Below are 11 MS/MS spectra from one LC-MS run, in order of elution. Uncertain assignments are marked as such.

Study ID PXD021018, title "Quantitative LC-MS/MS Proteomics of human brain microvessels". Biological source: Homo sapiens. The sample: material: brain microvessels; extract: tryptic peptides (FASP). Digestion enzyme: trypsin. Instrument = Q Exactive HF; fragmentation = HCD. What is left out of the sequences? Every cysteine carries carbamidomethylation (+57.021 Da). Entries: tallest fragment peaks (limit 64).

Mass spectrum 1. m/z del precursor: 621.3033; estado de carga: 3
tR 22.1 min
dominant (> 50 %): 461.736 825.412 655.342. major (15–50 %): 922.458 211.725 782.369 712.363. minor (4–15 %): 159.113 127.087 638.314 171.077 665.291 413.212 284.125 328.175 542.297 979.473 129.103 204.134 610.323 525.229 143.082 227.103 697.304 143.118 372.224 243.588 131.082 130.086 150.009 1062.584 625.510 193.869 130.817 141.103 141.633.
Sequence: TGP(+15.99)P(+15.99)GPSGISGPP(+15.99)GP(+15.99)P(+15.99)GPAGK, 0.20; or TGPP(+15.99)GP(+15.99)SGISGPP(+15.99)GP(+15.99)P(+15.99)GPAGK, 0.20; or something else, 0.60
These differ only in where the modification sits.
Observed mass: 1860.888 Da
Annotation (first sequence): {"y2": 204.13, "y4": 372.22, "y6": 542.30, "y7": 655.34, "y7^2": 328.18, "y8": 712.36, "y9": 825.41, "y9^2": 413.21, "y10": 922.46, "y10^2": 461.74, "y1-H2O": 129.10, "y1-NH3": 130.09, "y7-NH3": 638.31, "b8-H2O": 665.29, "a2": 131.08, "int. GP(+15.99)-CO": 143.08, "int. GP(+15.99)": 171.08, "int. P(+15.99)P(+15.99)": 227.10, "int. GP(+15.99)P(+15.99)": 284.13, "int. P(+15.99)P(+15.99)GPSG": 525.23}

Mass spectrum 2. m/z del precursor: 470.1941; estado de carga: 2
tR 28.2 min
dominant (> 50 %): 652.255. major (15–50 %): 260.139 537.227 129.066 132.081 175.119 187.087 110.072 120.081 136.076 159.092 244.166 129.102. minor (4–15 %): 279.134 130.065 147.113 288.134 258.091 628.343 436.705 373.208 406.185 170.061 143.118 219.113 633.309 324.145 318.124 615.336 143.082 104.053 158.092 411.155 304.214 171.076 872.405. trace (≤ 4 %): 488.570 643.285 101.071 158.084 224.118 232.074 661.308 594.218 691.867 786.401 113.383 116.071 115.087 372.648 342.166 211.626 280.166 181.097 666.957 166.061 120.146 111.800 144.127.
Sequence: TWDMACR, 0.95
Backbone bonds with an ion: 4 of 6 | From protein: Elongation factor Tu, mitochondrial (TUFM, P49411) | Observed mass: 938.374 Da | Cleavage: one end was not made by the enzyme
Annotation: {"y1": 175.12, "y3": 406.19, "y4": 537.23, "y5": 652.26, "b2": 288.13, "y1-NH3": 158.09, "y2-NH3": 318.12, "y6-NH3^2": 411.16, "a2": 260.14, "int. AC": 232.07, "imm M": 104.05, "imm W": 159.09}

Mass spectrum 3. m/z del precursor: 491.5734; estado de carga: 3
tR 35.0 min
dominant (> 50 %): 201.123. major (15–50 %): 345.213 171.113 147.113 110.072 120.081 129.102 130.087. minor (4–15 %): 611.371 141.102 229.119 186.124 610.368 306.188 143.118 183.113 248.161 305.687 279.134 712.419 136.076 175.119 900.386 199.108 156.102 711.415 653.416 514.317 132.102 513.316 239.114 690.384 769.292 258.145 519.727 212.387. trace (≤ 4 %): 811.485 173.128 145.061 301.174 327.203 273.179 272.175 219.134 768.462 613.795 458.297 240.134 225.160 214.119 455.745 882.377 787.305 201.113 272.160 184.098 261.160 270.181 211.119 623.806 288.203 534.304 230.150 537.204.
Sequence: DLGSGDTHTMIPTK, 0.90
Backbone bonds with an ion: 6 of 13 | From protein: Laminin subunit alpha-2 (LAMA2, P24043) | Observed mass: 1471.698 Da | Cleavage: one end was not made by the enzyme
Annotation: {"y1": 147.11, "y2": 248.16, "y3": 345.21, "y4": 458.30, "y6": 690.38, "b2": 229.12, "y1-H2O": 129.10, "y1-NH3": 130.09, "y2-H2O": 230.15, "y3-H2O": 327.20, "y8-H2O^2": 455.75, "y12-H2O^2": 613.80, "a2": 201.12, "a3": 258.15, "int. LG-CO": 143.12, "int. GS": 145.06, "int. LG": 171.11, "int. PT": 199.11, "int. TH-CO": 211.12, "int. TH": 239.11, "imm H": 110.07}

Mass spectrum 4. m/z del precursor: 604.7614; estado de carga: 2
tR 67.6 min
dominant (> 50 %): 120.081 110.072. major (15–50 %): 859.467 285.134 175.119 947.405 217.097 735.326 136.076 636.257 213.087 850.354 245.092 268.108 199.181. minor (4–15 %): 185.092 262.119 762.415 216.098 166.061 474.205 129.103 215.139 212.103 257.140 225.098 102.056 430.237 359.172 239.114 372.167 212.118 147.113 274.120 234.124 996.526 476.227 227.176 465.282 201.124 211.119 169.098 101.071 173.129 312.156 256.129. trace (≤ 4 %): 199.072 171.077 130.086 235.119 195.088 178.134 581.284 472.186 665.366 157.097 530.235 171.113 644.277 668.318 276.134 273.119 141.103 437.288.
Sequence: FNPDVCWDR, 0.99
Backbone bonds with an ion: 6 of 8 | From protein: Cytochrome c oxidase subunit NDUFA4 (NDUFA4, O00483) | Observed mass: 1207.508 Da | Cleavage: one end was not made by the enzyme
Annotation: {"y1": 175.12, "y3": 476.23, "y4": 636.26, "y5": 735.33, "y6": 850.35, "y7": 947.41, "b2": 262.12, "b3": 359.17, "y2-NH3": 273.12, "b2-NH3": 245.09, "a2": 234.12, "int. PDV": 312.16, "int. PDVC": 472.19, "imm F": 120.08}

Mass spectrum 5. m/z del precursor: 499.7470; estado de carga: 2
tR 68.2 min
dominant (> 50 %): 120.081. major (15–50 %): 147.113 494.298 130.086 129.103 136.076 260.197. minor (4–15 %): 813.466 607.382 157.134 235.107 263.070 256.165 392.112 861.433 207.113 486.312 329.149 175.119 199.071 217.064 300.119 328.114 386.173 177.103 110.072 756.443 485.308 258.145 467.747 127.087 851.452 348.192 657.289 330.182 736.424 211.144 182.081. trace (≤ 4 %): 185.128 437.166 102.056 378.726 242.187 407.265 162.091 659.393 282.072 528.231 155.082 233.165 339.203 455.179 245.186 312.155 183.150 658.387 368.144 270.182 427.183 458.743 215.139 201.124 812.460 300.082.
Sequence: M(+15.99)DEISFLK, 0.99
Backbone bonds with an ion: 7 of 7 | From protein: Neurofilament light polypeptide (NEFL, P07196) | Observed mass: 997.479 Da | Cleavage: one end was not made by the enzyme
Annotation: {"y1": 147.11, "y2": 260.20, "y3": 407.27, "y4": 494.30, "y5": 607.38, "y6": 736.42, "y7": 851.45, "b2": 263.07, "b3": 392.11, "y1-H2O": 129.10, "y1-NH3": 130.09, "y2-H2O": 242.19, "b2-CH4SO": 199.07, "b3-CH4SO": 328.11, "b5-CH4SO": 528.23, "precursor-CH4SO^2": 467.75, "int. IS": 201.12, "int. SF-CO": 207.11, "int. SF": 235.11, "int. ISF-H2O": 330.18, "int. ISF": 348.19, "imm E": 102.06, "imm F": 120.08}

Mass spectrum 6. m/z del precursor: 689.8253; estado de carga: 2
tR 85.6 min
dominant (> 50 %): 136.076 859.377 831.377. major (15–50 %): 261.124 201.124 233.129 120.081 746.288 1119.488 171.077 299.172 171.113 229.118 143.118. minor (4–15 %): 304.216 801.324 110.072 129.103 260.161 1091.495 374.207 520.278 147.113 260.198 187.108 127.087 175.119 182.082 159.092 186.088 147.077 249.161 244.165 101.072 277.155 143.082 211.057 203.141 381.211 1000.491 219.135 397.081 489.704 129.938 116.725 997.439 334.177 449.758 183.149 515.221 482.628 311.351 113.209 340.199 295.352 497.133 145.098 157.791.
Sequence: GRADDCALPYLGA, 0.80; or something else, 0.20
Observed mass: 1377.636 Da
Annotation: {"y2": 147.08, "y3": 260.16, "y5": 520.28, "b5": 515.22, "b7": 746.29, "b8": 859.38, "b10": 1119.49, "a8": 831.38, "a10": 1091.50, "int. YLG": 334.18, "int. LPY": 374.21, "imm Y": 136.08}

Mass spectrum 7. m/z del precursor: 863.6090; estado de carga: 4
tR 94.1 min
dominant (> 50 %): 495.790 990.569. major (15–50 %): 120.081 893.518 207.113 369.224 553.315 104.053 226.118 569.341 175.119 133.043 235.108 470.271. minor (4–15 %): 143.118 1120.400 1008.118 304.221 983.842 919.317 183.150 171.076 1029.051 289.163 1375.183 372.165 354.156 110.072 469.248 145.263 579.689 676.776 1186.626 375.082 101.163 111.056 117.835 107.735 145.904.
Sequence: SFHCDEESDCPDRSDEFGCMPPQVVTPPR, 0.90
Backbone bonds with an ion: 10 of 28 | From protein: Basement membrane-specific heparan sulfate proteoglycan core protein (HSPG2, P98160) | Observed mass: 3450.407 Da | Cleavage: one end was not made by the enzyme
Annotation: {"y1": 175.12, "y3": 369.22, "y4": 470.27, "y5": 569.34, "y8": 893.52, "y9": 990.57, "y9^2": 495.79, "b2": 235.11, "b3": 372.17, "b15^2": 919.32, "b16^2": 983.84, "b3-H2O": 354.16, "a2": 207.11, "int. PQ": 226.12, "imm M": 104.05, "imm H": 110.07, "imm F": 120.08, "imm C(cam)": 133.04}

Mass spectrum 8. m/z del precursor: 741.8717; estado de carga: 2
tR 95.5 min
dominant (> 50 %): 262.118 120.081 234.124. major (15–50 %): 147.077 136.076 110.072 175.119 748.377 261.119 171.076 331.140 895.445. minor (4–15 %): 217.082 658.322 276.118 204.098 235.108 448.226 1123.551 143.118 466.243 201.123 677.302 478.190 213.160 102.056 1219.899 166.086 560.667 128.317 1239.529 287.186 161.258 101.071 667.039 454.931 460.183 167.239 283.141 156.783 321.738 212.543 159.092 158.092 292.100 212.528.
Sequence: LHGGTPANFLDVGGGA, 0.90
Backbone bonds with an ion: 7 of 15 | From protein: Succinate--CoA ligase [ADP-forming] subunit beta, mitochondrial (SUCLA2, Q9P2R7) | Observed mass: 1481.729 Da | Cleavage: one end was not made by the enzyme
Annotation: {"y2": 147.08, "y3": 204.10, "y4": 261.12, "b5": 466.24, "b8": 748.38, "b9": 895.45, "b9^2": 448.23, "b11": 1123.55, "int. PAN": 283.14, "int. PANFLD": 658.32, "imm H": 110.07, "imm F": 120.08}

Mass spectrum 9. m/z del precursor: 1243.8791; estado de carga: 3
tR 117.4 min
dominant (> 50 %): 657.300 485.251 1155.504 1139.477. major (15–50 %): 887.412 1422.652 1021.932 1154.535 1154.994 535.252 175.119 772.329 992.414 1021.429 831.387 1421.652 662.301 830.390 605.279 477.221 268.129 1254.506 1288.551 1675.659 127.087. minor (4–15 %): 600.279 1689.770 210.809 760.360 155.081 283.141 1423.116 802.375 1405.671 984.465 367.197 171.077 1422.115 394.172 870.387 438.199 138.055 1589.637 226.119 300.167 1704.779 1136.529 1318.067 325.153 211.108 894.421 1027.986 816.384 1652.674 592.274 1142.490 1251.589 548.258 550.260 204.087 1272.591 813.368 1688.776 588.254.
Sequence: GPQGHQGPAGPP(+15.99)GPP(+15.99)GPP(+15.99)GP(+15.99)PGVSGGGYDFGYDGDFYR, 0.65; or something else, 0.35
Observed mass: 3728.615 Da
Annotation: {"y1": 175.12, "y3": 485.25, "y4": 600.28, "y5": 657.30, "y6": 772.33, "y8": 992.41, "y9": 1139.48, "y10": 1254.51, "y15": 1675.66, "y19^2": 1021.43, "y22^2": 1154.99, "y25^2": 1288.55, "y28^2": 1422.12, "b2": 155.08, "b3": 283.14, "b5": 477.22, "b6": 605.28, "b7": 662.30, "b9": 830.39, "b10": 887.41, "b11": 984.47, "b13": 1154.54, "b14": 1251.59, "b16": 1421.65, "b18^2": 816.38, "b19": 1688.78, "b23^2": 1027.99, "b6-NH3": 588.25, "b9-NH3": 813.37, "b10-NH3": 870.39, "b13-H2O": 1136.53, "a2": 127.09, "int. P(+15.99)G": 171.08, "int. PP(+15.99)": 211.11, "int. PQ": 226.12, "int. GPP(+15.99)": 268.13, "int. GPP(+15.99)G": 325.15, "int. P(+15.99)PGV": 367.20, "int. P(+15.99)GPP(+15.99)G": 438.20, "int. PP(+15.99)GPP(+15.99)G": 535.25, "int. PQGHQ": 548.26, "y19^2+i": 1021.93, "y22^2+i": 1155.50, "b16+i": 1422.65}

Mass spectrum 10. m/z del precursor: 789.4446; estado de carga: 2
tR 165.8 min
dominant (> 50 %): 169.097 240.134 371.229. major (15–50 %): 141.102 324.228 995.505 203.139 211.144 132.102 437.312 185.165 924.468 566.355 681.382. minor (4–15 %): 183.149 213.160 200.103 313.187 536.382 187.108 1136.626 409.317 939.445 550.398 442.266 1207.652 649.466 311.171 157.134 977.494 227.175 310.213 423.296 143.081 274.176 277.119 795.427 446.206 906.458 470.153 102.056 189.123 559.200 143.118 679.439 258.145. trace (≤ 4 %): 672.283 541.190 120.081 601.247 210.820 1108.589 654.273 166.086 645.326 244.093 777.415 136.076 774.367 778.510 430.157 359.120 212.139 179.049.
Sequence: LVPLLLEDGGEAPAAL, 0.99
Backbone bonds with an ion: 11 of 15 | From protein: Cytoplasmic dynein 1 heavy chain 1 (DYNC1H1, Q14204) | Observed mass: 1576.875 Da | Cleavage: one end was not made by the enzyme
Annotation: {"y1": 132.10, "y2": 203.14, "y3": 274.18, "y4": 371.23, "y5": 442.27, "b2": 213.16, "b3": 310.21, "b4": 423.30, "b5": 536.38, "b6": 649.47, "b7": 778.51, "b11": 1136.63, "b12": 1207.65, "a2": 185.17, "int. APA": 240.13, "int. GGE": 244.09, "int. APAA": 311.17, "int. PLL": 324.23, "int. EDGG": 359.12, "int. PLLL": 437.31, "int. PLLLE": 566.36, "int. PLLLED": 681.38, "imm E": 102.06}

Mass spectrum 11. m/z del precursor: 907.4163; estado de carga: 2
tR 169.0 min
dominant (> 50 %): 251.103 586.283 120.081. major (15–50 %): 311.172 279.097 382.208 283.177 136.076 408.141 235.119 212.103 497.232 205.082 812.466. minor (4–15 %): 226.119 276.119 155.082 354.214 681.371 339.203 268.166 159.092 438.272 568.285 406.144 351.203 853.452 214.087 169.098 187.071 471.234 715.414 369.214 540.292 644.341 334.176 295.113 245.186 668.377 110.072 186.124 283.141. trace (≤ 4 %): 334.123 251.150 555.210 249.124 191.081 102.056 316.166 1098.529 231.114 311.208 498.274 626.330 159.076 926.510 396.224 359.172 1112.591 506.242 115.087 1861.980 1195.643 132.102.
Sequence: DYEFM(+15.99)WNPHLGYIL, 0.99
Backbone bonds with an ion: 9 of 13 | From protein: Creatine kinase B-type (CKB, P12277) | Observed mass: 1812.818 Da | Cleavage: one end was not made by the enzyme
Annotation: {"y1": 132.10, "y2": 245.19, "y6": 715.41, "y7": 812.47, "y8": 926.51, "y9": 1112.59, "b2": 279.10, "b3": 408.14, "b4": 555.21, "a2": 251.10, "int. LGY": 334.18, "int. HLGY": 471.23, "int. PHLGY": 568.29, "int. PHLGYI": 681.37, "imm E": 102.06, "imm H": 110.07, "imm F": 120.08, "imm Y": 136.08, "imm W": 159.09}